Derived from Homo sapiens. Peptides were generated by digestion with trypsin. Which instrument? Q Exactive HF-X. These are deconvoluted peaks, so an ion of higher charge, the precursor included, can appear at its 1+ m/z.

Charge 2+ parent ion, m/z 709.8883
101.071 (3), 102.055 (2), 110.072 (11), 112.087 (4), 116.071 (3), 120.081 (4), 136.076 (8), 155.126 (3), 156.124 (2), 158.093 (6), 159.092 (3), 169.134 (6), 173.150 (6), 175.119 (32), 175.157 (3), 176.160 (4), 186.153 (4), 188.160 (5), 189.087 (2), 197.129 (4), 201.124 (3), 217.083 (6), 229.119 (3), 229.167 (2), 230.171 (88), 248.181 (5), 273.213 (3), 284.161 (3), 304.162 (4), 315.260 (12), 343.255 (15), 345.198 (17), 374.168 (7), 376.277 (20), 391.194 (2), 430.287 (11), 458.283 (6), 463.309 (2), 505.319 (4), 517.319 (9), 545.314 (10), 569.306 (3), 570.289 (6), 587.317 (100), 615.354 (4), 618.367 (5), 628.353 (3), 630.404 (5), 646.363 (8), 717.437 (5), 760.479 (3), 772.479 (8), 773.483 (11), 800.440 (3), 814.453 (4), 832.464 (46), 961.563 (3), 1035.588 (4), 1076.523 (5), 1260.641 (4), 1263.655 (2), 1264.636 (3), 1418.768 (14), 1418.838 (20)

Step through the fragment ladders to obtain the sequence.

Converting the precursor at m/z 709.8883 (2+) to neutral mass gives 1417.762 Da.

For the y series, read from the C-terminus and start from water plus a proton (19.018):
y1 175.119: +156.101 = R
y2 304.162: +129.043 = E
y3 391.194: +87.032 = S
y5 587.317: +196.123 = possibly P + V (order not shown)
y? 1076.523: +489.206 = an open gap
Taking the last y ion from MH+ leaves 342.25 = L/I with the terminal +229.16

b series, read from the N-terminus, starting from a proton (1.007):
b1 343.255: +342.248 = L/I with the terminal +229.16
b2 430.287: +87.032 = S
b3 517.319: +87.032 = S
b4 630.404: +113.085 = L/I
b5 717.437: +87.033 = S
b6 832.464: +115.027 = D

Combined: [TMT6plex]-LSSLSD[196.123 Da]SER. These steps give only the mass of each gap. Read L as L or I.

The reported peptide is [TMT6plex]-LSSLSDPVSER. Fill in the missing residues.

The gap of 196.123 is PV, calculated 196.121.
Whole peptide: calculated 1417.762 Da, measured 1417.762.

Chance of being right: 99%
Peak labels: imm. E (102.055), imm. R-NH3 (112.087), y1-NH3 (158.093), PV-CO internal (169.134), y1 (175.119), SE-CO internal (189.087), PV internal (197.129), SL internal (201.124), SE internal (217.083), tag ion (230.171), PVS internal (284.161), y2 (304.162), a1 (315.260), b1 (343.255), y3-NH3 (374.168), y3 (391.194), b2 (430.287), b3 (517.319), y5-H2O (569.306), y5-NH3 (570.289), y5 (587.317), b4 (630.404), b5 (717.437), b6-H2O (814.453), b6 (832.464), y10 (1076.523), precursor (1418.768)